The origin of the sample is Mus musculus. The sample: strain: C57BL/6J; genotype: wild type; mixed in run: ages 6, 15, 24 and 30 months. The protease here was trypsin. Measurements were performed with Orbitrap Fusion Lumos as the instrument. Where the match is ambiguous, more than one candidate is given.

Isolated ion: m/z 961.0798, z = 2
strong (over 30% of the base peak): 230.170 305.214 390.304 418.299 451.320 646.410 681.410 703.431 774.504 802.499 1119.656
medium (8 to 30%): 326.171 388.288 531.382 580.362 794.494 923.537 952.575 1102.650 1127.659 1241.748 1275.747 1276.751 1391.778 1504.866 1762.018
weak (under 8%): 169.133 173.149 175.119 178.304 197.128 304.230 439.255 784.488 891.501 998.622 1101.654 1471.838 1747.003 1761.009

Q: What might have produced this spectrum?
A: [TMTpro]-IIDGVPVEITEK[TMTpro]
Chance of being right: 0.99

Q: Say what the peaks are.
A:
y(1): 451.320
y(2): 580.362
y(3): 681.410
y(4): 794.494
y(5): 923.537
y(7): 1119.656
y(9): 1275.747
b(1): 418.299
b(2): 531.382
b(3): 646.410
b(4): 703.431
b(5): 802.499
b(7): 998.622
b(8): 1127.659
y(7)-H2O: 1101.654
b(5)-H2O: 784.488
a(1): 390.304
a(5): 774.504
int(VP-CO): 169.133
int(VP): 197.128
int(PVE): 326.171
int(PVEI): 439.255
tag ion: 305.214

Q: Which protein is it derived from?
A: Periostin (Postn, Q62009), residues 738 to 749.